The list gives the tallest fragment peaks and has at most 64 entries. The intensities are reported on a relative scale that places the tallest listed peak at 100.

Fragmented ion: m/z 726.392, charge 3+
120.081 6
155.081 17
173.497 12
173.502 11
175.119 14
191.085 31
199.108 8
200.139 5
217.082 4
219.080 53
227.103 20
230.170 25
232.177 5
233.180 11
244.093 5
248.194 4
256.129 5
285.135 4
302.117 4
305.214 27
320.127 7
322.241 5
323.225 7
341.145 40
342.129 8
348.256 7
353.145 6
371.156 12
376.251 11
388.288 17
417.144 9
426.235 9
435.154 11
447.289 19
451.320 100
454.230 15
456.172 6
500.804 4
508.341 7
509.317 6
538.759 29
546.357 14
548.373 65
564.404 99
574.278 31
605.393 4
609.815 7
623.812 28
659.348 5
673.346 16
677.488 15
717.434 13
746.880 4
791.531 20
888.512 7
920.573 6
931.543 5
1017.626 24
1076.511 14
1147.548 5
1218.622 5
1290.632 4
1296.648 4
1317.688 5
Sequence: [TMTpro]-RENPC[Carbamidomethyl]DAVVFHPK[TMTpro] [90%]
Monoisotopic mass: 2176.1708 Da
Cleavages seen: 7 of 12
From protein: Porphobilinogen deaminase (Hmbs, P19356)
Neutral mass: 2176.154 Da
Stretches of unproven order: R1-D6
What each peak is: 451.320 y1; 548.373 y2; 1076.511 b6; 538.759 b6^2+; 1147.548 b7; 574.278 b7^2+; 623.812 b8^2+; 673.346 b9^2+; 746.880 b10^2+; 341.145 internal ENP; 120.081 Imm-F; 305.214 cleaved tag

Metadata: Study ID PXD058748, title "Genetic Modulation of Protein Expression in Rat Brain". This one is from Rattus norvegicus. Experimental condition: material: whole brain. The sample was digested using trypsin. Which instrument and fragmentation? Orbitrap Fusion and HCD.